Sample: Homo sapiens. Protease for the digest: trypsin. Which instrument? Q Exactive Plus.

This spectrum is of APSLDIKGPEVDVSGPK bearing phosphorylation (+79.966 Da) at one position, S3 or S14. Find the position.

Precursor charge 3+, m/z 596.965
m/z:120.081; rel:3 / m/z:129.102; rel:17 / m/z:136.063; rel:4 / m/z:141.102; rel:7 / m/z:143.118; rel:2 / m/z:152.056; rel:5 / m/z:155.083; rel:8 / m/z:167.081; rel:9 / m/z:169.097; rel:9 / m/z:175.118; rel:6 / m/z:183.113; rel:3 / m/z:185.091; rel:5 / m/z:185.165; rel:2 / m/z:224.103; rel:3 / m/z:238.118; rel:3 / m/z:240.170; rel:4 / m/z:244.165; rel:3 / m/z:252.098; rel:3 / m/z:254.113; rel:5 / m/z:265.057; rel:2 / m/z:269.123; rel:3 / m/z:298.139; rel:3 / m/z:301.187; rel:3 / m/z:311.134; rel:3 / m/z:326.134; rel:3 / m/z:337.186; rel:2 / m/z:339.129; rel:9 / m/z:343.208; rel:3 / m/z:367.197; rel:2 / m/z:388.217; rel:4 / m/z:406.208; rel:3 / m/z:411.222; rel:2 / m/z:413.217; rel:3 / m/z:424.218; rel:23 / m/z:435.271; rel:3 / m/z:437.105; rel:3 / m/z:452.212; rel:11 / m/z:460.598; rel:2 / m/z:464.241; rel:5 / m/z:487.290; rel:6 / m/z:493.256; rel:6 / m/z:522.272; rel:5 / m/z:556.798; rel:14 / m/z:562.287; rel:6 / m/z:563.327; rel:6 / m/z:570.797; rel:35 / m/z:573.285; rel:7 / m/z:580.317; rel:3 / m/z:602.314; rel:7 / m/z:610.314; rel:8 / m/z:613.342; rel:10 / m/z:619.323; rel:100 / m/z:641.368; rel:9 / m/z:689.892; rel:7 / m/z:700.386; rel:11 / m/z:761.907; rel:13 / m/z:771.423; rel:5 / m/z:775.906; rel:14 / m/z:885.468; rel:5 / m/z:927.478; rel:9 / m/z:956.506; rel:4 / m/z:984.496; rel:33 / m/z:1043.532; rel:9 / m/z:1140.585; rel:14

The residue carrying it is S3: APS(+79.97)LDIKGPEVDVSGPK. y11 2+ at 556.798, y12 2+ at 613.342 and y10 at 984.496 can be matched with the modification on S3, but not with it on S14.

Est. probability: 99%
Identified fragments: y1-H2O (129.102), a2 (141.102), b2 (169.097), b3-H3PO4 (238.118), y2 (244.165), y3 (301.187), y4 (388.217), y9 2+ (464.241), y5 (487.290), y11 2+ (556.798), y16 3+ (573.285), y6 (602.314), y12 2+ (613.342), y15-H3PO4 2+ (761.907), y9 (927.478), y10 (984.496)